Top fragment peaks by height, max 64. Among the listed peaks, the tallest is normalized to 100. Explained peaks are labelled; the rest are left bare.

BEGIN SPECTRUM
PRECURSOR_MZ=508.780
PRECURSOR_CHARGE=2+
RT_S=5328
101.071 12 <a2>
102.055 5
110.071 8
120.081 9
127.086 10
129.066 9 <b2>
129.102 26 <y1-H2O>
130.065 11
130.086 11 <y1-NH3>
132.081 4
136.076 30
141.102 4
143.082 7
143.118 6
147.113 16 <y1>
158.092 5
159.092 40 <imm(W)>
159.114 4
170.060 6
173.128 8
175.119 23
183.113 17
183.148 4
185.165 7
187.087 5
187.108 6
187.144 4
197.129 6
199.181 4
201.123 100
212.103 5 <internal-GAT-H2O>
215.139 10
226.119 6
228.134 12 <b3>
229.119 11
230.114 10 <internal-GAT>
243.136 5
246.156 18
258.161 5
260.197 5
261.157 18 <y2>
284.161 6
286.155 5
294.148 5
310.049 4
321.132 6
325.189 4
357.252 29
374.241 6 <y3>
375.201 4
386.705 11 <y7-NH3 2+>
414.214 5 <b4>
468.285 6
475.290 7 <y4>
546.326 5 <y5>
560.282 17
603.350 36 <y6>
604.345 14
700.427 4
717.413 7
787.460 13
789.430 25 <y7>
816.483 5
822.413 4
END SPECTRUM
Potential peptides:
* GAVWGATLNK	near certain
Mods: none
Chemical formula: C46H73N13O13
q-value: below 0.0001
From protein: Serine-threonine kinase receptor-associated protein (STRAP, Q9Y3F4)
Residues: 60-69
Taxon: Homo sapiens
Measured neutral mass: 1015.545 Da

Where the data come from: Organism of origin: Homo sapiens. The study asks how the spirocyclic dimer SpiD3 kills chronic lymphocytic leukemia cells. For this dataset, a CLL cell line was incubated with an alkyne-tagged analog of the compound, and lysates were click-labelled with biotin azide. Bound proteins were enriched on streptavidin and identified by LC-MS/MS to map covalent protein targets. Recorded for this sample: strain: OSU-CLL; material: cells; treatment: alkyne-tagged analog 19; time: 2 h; extract: click-chemistry biotin azide streptavidin pull-down, tryptic digest. The sample was digested using trypsin. Instrument used: Orbitrap Fusion Lumos. Fragmentation used: HCD.